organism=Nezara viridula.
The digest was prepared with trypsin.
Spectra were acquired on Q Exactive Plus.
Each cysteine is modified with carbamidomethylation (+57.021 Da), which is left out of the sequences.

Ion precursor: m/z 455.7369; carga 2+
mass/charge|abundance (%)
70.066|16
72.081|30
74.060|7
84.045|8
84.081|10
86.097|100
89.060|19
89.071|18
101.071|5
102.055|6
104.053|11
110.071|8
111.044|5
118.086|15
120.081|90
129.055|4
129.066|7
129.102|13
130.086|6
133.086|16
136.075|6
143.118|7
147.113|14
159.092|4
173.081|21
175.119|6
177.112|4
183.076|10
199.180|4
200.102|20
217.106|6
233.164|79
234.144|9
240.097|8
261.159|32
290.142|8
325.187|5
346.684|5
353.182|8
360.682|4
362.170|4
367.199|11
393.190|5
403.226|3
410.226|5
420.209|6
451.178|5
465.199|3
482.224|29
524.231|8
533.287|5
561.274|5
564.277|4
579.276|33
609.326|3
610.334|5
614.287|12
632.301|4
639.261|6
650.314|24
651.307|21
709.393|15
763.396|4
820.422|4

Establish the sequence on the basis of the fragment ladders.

Precursor record: m/z 455.7369 | charge 2+ | neutral mass 909.459 Da.

Stepping through the y ions from the C-terminus, beginning from water plus a proton (19.018):
y1 147.113: +128.095 = K
y3 367.199: +220.086 = maybe G + Y; order not shown
y4 482.224: +115.025 = possibly D
y5 579.276: +97.052 = P
y6 650.314: +71.038 = A
y7 763.396: +113.082 = L/I
End of the y ladder to MH+: 147.07 = F

These steps get as far as FLAP<115.025><220.086>K, leaving the gaps open. L is written for L/I.

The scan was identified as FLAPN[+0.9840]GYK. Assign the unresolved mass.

Gap 115.025 -> N[+0.9840] (115.027)
Gap 220.086 -> GY (220.085)
Peptide mass: 909.460 Da (calculated).

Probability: 99%
Labelled peaks: 86.10 [L/I immonium], 120.08 [F immonium], 233.16 [a(2)], 579.28 [y(5)], 261.16 [b(2)], 482.22 [y(4)], 650.31 [y(6)], 70.07 [P immonium], 147.11 [y(1)], 129.10 [y(1)-H2O], 367.20 [y(3)], 84.08 [K-NH3 immonium], 290.14 [y(5)(2+)], 136.08 [Y immonium], 130.09 [y(1)-NH3], 763.40 [y(7)], 465.20 [y(4)-NH3]